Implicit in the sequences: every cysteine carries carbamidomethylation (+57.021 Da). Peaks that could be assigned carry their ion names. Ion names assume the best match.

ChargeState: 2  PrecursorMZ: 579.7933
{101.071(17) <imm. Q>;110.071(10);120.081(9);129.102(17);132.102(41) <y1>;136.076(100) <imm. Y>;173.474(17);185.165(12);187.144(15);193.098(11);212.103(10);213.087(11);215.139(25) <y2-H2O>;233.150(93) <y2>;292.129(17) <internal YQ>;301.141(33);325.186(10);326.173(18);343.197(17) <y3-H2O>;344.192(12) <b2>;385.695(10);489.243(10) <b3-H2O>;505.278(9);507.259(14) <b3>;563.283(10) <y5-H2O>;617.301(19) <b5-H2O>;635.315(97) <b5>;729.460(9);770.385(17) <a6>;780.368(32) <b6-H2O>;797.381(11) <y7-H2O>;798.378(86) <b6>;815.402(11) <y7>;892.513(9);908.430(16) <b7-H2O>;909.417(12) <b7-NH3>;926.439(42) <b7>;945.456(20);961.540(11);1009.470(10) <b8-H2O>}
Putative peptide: K(gg)TYAGYQTL (99%)
Elemental formula: C52H79N13O17; Monoisotopic mass: 1157.5717 Da; Precursor error: +0.3 ppm; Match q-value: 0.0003

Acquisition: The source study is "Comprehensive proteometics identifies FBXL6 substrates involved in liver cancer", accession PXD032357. Sampled organism(s): Mus musculus. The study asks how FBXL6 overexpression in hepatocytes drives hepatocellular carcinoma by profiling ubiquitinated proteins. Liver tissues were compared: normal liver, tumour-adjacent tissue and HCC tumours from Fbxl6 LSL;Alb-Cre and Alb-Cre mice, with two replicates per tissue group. Conditions of this sample: material: liver tissue; health: hepatocellular carcinoma. Digestion of the proteins employed trypsin. Instrument: Orbitrap Fusion; fragmentation: HCD.